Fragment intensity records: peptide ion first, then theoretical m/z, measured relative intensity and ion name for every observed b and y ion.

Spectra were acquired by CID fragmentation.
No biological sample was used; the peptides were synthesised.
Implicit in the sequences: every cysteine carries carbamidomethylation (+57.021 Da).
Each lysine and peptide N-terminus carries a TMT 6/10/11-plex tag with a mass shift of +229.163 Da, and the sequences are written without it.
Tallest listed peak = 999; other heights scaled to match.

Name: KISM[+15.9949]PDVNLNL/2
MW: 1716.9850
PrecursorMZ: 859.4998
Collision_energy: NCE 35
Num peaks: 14
572.340 36 y5
573.833 428 b6++
587.428 71 b1
623.367 178 b7++
680.389 535 b8++
700.512 107 b2
736.931 820 b9++
784.420 143 y7
787.544 107 b3
793.952 999 b10++
934.580 178 b4
1146.659 71 b6
1245.728 107 b7
1359.771 36 b8

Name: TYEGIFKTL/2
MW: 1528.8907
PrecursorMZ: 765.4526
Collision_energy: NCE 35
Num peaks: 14
331.218 160 b1
494.281 150 b2
590.407 200 y3
623.324 529 b3
649.381 999 b7++
680.345 250 b4
699.905 609 b8++
737.476 400 y4
793.429 280 b5
850.560 80 y5
907.581 639 y6
940.498 160 b6
1036.624 230 y7
1199.687 300 y8

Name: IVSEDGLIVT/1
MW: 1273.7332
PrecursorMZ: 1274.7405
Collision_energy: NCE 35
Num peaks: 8
442.323 40 b2
529.355 30 b3
658.397 60 b4
773.424 430 b5
830.446 180 b6
943.530 669 b7
1056.614 999 b8
1155.682 989 b9

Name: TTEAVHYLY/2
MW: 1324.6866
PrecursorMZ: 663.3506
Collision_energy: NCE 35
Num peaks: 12
331.218 10 b1
434.740 829 b6++
458.229 20 y3
516.272 999 b7++
561.308 30 b3
572.814 629 b8++
595.287 80 y4
632.345 40 b4
731.414 270 b5
765.393 20 y6
868.473 140 b6
1031.536 10 b7